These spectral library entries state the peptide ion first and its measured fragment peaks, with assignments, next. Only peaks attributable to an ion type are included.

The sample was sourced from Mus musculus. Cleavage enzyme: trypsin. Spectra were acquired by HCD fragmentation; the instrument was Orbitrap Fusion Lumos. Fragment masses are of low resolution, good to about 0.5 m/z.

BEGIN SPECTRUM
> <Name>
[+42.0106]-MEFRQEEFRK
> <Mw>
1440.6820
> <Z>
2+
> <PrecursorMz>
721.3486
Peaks
(129.13, 10) <y1-H2O>
(174.11, 15) <b1>
(450.23, 88) <b3 or y3>
(570.45, 100) <y8++ or b8++>
(579.34, 19) <y4>
(648.54, 79) <b9++>
(863.51, 26) <b6>
END SPECTRUM
Reliability: very strong